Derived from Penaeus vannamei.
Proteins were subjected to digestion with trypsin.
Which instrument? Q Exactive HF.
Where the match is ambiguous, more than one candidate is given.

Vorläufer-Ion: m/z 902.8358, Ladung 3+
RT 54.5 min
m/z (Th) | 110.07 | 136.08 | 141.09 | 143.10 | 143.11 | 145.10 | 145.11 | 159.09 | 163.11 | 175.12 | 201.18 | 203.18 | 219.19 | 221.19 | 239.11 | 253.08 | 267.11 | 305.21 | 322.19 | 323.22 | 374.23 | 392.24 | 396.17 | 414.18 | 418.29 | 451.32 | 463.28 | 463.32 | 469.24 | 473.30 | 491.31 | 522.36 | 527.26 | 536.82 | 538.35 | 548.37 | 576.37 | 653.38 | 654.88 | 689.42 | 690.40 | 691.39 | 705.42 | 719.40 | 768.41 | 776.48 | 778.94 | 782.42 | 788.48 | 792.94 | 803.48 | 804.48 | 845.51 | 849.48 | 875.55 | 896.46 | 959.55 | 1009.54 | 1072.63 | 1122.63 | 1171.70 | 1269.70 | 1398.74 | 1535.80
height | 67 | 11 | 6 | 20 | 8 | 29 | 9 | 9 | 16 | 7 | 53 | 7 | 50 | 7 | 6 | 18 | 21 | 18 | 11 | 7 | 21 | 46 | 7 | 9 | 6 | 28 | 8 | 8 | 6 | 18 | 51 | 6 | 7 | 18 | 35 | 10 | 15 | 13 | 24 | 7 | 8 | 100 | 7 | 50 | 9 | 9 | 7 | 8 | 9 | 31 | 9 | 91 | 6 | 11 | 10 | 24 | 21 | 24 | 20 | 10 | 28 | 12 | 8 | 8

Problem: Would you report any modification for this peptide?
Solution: Yes, it has an iTRAQ 8-plex tag on the N-terminus and an iTRAQ 8-plex tag on K19.

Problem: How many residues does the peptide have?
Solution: 19 residues long.

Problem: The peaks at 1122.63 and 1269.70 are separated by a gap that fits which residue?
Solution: Gap 147.07: phenylalanine (F), residue mass 147.07.

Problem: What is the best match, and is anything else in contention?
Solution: [+304.2054]-SVPTVGNLVHEFIINEDSK[+304.2054] (confident, 99%)

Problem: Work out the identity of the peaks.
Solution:
- 451.32: y1
- 538.35: y2
- 653.38: y3
- 782.42: y4
- 896.46: y5
- 1009.54: y6
- 1122.63: y7
- 1269.70: y8
- 1398.74: y9
- 1535.80: y10
- 768.41: y10++
- 392.24: b1
- 491.31: b2
- 689.42: b4
- 788.48: b5
- 845.51: b6
- 959.55: b7
- 1072.63: b8
- 1171.70: b9
- 654.88: b10++
- 719.40: b11++
- 792.94: b12++
- 849.48: b13++
- 473.30: b2-H2O
- 463.32: a2
- 239.11: internal-HE-CO
- 267.11: internal-HE
- 396.17: internal-HEF-H2O
- 414.18: internal-HEF
- 469.24: internal-PTVGN
- 527.26: internal-HEFI
- 110.07: Imm-H

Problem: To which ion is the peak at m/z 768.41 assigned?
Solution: m/z 768.41 corresponds to y10++, i.e. the last 10 residues (HEFIINEDSK), charge 2+.

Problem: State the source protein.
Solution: TEP1-F (A3QX15), residues 1301 to 1319 (not unique: other genes encoding it, 2).

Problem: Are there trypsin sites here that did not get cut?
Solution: No.